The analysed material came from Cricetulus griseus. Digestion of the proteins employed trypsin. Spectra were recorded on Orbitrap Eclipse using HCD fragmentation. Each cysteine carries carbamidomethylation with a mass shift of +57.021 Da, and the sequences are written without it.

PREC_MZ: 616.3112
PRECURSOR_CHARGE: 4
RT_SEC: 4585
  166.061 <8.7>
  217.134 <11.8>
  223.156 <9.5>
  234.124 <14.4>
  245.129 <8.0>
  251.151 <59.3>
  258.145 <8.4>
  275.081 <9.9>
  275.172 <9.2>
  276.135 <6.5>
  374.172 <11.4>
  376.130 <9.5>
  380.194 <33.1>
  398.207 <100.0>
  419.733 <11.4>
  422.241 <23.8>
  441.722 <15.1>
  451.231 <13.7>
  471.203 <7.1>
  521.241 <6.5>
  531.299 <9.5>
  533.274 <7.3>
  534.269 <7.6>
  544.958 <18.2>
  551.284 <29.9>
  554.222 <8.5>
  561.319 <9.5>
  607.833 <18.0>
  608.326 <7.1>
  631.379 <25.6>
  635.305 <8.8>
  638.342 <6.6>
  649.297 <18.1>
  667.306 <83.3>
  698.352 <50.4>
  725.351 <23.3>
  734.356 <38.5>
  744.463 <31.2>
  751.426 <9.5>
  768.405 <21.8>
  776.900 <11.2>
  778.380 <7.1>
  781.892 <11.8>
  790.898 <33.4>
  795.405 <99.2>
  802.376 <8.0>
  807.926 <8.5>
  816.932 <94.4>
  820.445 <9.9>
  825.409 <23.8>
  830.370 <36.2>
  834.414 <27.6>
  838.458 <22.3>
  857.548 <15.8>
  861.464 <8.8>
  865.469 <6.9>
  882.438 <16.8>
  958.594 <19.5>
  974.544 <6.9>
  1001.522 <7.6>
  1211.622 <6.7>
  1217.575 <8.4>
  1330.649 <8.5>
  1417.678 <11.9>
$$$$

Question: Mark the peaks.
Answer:
| m/z | ion |
|---|---|
| 217.13 | int. PF-CO |
| 223.16 | a2+ |
| 245.13 | int. PF |
| 251.15 | b2+ |
| 258.15 | y2-NH3+ |
| 275.17 | y2+ |
| 276.14 | int. FQ |
| 374.17 | int. PFE |
| 380.19 | b3+ |
| 398.21 | y6++ |
| 422.24 | y3+ |
| 441.72 | y7++ |
| 451.23 | b4+ |
| 521.24 | int. PFEF |
| 533.27 | y4-H2O+ |
| 534.27 | b5-H2O+ |
| 544.96 | y13+++ |
| 551.28 | y4+ |
| 635.31 | b10++ |
| 638.34 | int. PWRPT |
| 649.30 | b6-H2O+ |
| 667.31 | b6+ |
| 698.35 | y5+ |
| 725.35 | b12-H2O++ |
| 734.36 | b12++ |
| 751.43 | int. PWRPTL |
| 768.41 | y12++ |
| 778.38 | y6-NH3+ |
| 781.89 | b13-H2O++ |
| 790.90 | b13++ |
| 795.41 | y6+ |
| 802.38 | a7+ |
| 807.93 | y13-H2O++ |
| 816.93 | y13++ |
| 825.41 | b14-H2O++ |
| 830.37 | b7+ |
| 834.41 | b14++ |
| 882.44 | y7+ |

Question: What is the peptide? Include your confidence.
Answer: LHEATDYPWRPTLSPFEFQK
Confidence: very high

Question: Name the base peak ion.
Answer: Ion y6++ is the peak at m/z 398.207: the last 6 residues (PFEFQK), charge 2+.

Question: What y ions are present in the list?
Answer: y2, y3, y4, y5, y6, y7, y12 and y13.

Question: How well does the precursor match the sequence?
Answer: m/z calculated: 616.3089. Resulting error: +3.7 ppm.